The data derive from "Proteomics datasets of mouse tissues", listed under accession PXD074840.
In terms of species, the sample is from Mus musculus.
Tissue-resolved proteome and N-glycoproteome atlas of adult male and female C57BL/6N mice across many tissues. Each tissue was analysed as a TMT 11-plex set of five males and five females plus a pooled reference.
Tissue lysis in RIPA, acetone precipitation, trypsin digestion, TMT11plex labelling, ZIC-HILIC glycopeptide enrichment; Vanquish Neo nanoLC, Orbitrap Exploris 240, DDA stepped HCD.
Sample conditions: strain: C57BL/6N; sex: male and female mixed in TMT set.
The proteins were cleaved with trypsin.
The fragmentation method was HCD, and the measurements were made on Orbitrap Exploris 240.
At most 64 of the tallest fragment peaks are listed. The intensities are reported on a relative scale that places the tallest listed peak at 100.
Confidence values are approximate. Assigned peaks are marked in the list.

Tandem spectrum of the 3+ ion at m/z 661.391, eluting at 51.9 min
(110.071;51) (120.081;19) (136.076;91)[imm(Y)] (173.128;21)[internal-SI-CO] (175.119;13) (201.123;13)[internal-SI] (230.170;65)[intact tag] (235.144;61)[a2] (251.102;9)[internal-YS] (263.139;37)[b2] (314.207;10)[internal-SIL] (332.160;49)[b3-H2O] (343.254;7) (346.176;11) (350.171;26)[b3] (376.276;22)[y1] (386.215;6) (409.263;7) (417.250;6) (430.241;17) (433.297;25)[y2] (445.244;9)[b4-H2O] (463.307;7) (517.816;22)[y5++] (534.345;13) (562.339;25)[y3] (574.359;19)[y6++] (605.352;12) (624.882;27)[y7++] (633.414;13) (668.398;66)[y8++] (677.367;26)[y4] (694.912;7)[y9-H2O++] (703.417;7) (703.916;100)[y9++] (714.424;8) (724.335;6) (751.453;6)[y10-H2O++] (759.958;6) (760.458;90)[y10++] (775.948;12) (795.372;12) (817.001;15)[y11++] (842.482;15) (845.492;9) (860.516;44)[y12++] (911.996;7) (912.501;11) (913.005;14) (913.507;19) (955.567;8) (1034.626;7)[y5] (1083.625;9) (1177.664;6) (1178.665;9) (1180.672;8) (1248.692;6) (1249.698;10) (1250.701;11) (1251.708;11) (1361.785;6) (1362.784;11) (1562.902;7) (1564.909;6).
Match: VYSILASTLK[TMT6plex]DEGK[TMT6plex]
Confidence: 99%
Modifications: a TMT 6/10/11-plex tag on K10 and a TMT 6/10/11-plex tag on K14; Bond coverage: 12 of 13; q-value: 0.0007; Source protein: WD repeat-containing protein 1 (Wdr1, O88342); Observed mass: 1981.151 Da